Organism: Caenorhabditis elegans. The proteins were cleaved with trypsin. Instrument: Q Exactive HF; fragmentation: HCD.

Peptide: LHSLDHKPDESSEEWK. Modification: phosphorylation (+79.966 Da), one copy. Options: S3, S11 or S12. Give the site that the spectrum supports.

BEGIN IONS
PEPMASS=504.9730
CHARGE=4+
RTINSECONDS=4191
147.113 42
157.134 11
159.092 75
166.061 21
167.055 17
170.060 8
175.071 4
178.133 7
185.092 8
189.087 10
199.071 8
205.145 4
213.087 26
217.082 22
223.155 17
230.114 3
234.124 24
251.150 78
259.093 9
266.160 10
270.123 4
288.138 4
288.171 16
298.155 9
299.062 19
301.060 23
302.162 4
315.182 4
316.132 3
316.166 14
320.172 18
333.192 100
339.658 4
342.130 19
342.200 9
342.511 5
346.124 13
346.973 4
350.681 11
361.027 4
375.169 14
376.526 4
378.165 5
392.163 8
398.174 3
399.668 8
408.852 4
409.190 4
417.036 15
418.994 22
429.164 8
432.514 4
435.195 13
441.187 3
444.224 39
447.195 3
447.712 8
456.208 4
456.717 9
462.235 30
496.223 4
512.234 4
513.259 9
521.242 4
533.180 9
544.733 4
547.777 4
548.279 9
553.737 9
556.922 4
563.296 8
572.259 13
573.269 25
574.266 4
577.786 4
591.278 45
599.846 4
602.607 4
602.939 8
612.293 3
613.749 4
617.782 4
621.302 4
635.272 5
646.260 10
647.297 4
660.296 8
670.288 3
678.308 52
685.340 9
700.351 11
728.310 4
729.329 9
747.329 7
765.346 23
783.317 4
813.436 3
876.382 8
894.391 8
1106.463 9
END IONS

Site = S3; peptide = LHS[+79.9663]LDHKPDESSEEWK. Supporting ion data: b9+++ at 375.169, b5 at 646.260 and y6 at 765.346. Fit: S3, not S11. A modification at S3 accounts for b9+++ at 375.169, y5 at 678.308 and y6 at 765.346, whereas one at S12 does not.

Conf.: 0.99
Fragment ions: y1 (147.113) | y2 (333.192) | y3 (462.235) | y4 (591.278) | y5 (678.308) | y5++ (339.658) | y6 (765.346) | y7 (894.391) | y9 (1106.463) | y9++ (553.737) | y10++ (617.782) | y12+++ (496.223) | y15+++ (635.272) | b2 (251.150) | b5 (646.260) | b6 (783.317) | b6++ (392.163) | b7++ (456.208) | b9+++ (375.169) | b11++ (670.288) | b11+++ (447.195) | y2-H2O (315.182) | y2-NH3 (316.166) | y3-H2O (444.224) | y4-H2O (573.269) | y5-H2O (660.296) | y6-H2O (747.329) | y7-H2O (876.382) | y9-H2O++ (544.733) | b3-H3PO4 (320.172) | b5-H3PO4 (548.279) | b6-H3PO4 (685.340) | b7-H3PO4 (813.436) | b9-H3PO4++ (513.259) | b10-H3PO4++ (577.786) | b11-H3PO4++ (621.302) | b13-H3PO4++ (729.329) | a2 (223.155) | internal SS (175.071) | internal PD-CO (185.092) | internal ES-CO (189.087) | internal ES-H2O (199.071) | internal PD (213.087) | internal ES (217.082) | internal EE (259.093) | internal HK (266.160) | internal EW (316.132) | internal PDE (342.130) | internal SEE (346.124) | internal PDES (429.164) | immonium W (159.092)